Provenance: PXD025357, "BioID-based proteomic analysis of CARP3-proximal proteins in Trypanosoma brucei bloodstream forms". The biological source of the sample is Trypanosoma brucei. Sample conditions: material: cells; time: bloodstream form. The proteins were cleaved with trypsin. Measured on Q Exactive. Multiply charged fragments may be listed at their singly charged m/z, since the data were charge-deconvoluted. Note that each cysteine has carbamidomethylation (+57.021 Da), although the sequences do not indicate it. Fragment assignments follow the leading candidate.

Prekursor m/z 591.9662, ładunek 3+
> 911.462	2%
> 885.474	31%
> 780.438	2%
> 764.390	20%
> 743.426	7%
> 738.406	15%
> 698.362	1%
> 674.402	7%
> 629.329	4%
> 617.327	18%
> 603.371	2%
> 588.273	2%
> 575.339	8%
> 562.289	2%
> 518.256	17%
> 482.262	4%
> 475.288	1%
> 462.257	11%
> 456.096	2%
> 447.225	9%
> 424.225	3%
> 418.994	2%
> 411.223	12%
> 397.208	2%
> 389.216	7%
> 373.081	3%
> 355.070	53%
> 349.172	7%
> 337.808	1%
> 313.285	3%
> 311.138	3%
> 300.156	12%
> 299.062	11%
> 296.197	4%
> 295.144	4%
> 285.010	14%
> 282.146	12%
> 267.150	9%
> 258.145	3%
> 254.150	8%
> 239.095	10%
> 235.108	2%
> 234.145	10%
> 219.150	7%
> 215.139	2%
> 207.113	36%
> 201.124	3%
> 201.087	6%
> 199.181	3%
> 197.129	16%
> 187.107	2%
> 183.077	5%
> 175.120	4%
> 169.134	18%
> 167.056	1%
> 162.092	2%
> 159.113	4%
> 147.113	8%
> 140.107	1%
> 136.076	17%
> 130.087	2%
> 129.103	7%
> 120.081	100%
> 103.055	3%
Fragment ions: 120.081 = imm F; 129.103 = y(1)-H2O+; 130.087 = y(1)-NH3+; 147.113 = y(1)+; 207.113 = a(2)+; 235.108 = b(2)+; 258.145 = y(2)-NH3+; 296.197 = int(PVV); 389.216 = y(3)+; 411.223 = int(PVVD); 447.225 = y(7)-H2O++; 482.262 = int(PVVDA); 518.256 = y(4)+; 617.327 = y(5)+; 629.329 = int(PVVDAF); 764.390 = y(6)+; 911.462 = y(7)+
What it could be: {"SFPVVDAFFFVENQK": "confident"}
Modified residues: none
Calculated monoisotopic mass: 1772.8774 Da
Matched intensity: 42%
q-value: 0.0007
Protein: Retrotransposon hot spot (RHS) protein, putative (3B10.5, Q584N8)
Location: 695-709
Taxon: Trypanosoma brucei